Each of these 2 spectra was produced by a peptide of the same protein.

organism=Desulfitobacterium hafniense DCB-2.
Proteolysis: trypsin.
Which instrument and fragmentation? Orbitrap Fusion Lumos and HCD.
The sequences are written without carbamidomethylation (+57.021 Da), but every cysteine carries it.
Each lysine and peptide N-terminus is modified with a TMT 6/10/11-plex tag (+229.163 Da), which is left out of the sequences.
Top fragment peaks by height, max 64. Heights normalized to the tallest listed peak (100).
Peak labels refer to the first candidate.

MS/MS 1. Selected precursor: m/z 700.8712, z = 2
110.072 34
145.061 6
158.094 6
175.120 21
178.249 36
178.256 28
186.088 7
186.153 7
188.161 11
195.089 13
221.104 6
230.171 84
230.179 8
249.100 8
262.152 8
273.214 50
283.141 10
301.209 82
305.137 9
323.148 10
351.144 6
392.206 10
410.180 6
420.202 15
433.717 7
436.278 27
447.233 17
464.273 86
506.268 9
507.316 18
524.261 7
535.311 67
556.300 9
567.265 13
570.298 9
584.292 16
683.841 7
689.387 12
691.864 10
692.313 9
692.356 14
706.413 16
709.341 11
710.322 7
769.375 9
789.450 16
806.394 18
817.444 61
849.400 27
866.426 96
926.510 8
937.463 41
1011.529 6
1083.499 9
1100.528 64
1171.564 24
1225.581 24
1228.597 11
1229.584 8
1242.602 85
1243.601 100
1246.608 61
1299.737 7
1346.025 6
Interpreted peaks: 175.12 [y1]; 262.15 [y2]; 447.23 [y4]; 584.29 [y5]; 769.38 [y7]; 866.43 [y8]; 433.72 [y8^2]; 937.46 [y9]; 1100.53 [y10]; 301.21 [b1]; 464.27 [b2]; 535.31 [b3]; 689.39 [b5]; 817.44 [b6]; 1011.53 [b8]; 506.27 [b8^2]; 570.30 [b9^2]; 158.09 [y1-NH3]; 567.27 [y5-NH3]; 849.40 [y8-NH3]; 1083.50 [y10-NH3]; 273.21 [a1]; 436.28 [a2]; 507.32 [a3]; 789.45 [a6]; 691.86 [parent-H2O^2]; 692.36 [parent-NH3^2]; 186.09 [internal GQ]; 195.09 [internal HG]; 283.14 [internal PGQ]; 323.15 [internal GQH]; 410.18 [internal HGQS]; 420.20 [internal PGQH]; 110.07 [Imm-H]; 230.17 [tag ion]
Best match: AYAPGQHGQSR (confidence 99%)

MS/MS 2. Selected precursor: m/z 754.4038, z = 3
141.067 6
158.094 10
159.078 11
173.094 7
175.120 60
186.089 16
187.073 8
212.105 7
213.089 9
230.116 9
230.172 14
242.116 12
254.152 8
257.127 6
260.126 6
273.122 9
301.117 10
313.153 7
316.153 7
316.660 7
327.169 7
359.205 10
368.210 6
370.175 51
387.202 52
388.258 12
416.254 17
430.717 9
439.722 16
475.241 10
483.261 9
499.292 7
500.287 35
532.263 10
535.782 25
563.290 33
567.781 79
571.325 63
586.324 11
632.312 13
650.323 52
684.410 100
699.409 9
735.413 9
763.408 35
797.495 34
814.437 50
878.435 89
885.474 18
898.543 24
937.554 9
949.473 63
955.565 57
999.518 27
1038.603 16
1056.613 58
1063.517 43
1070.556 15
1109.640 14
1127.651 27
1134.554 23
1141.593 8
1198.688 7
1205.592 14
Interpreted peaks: 175.12 [y1]; 387.20 [y3]; 500.29 [y4]; 571.33 [y5]; 684.41 [y6]; 797.50 [y7]; 898.54 [y8]; 955.57 [y9]; 1056.61 [y10]; 1127.65 [y11]; 1198.69 [y12]; 416.25 [b1]; 563.29 [b2]; 650.32 [b3]; 763.41 [b4]; 878.44 [b5]; 949.47 [b6]; 1063.52 [b7]; 1134.55 [b8]; 1205.59 [b9]; 158.09 [y1-NH3]; 273.12 [y2-NH3]; 370.18 [y3-NH3]; 483.26 [y4-NH3]; 937.55 [y9-H2O]; 1038.60 [y10-H2O]; 1109.64 [y11-H2O]; 499.29 [b2-CH4SO]; 586.32 [b3-CH4SO]; 632.31 [b3-H2O]; 699.41 [b4-CH4SO]; 814.44 [b5-CH4SO]; 885.47 [b6-CH4SO]; 999.52 [b7-CH4SO]; 1070.56 [b8-CH4SO]; 1141.59 [b9-CH4SO]; 388.26 [a1]; 735.41 [a4]; 141.07 [internal TG-H2O]; 159.08 [internal TG]; 173.09 [internal AT]; 186.09 [internal AN]; 187.07 [internal DA]; 212.11 [internal ATG-H2O]; 213.09 [internal PD]; 230.12 [internal ATG]; 242.12 [internal TGT-H2O]; 257.13 [internal ANA]; 260.13 [internal TGT]; 301.12 [internal DAN]; 316.15 [internal SLD]; 230.17 [tag ion]
Best match: WM[Oxidation]SLDANAATGTIIALPDR (confidence 99%)

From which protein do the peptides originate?
Small ribosomal subunit protein uS4 (rpsD, B8G1Z3).

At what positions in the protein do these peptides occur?
AYAPGQHGQSR (37-47), WMSLDANAATGTIIALPDR (172-190).

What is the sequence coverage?
Residues covered: 30; residues in the protein: 208; coverage: 14%.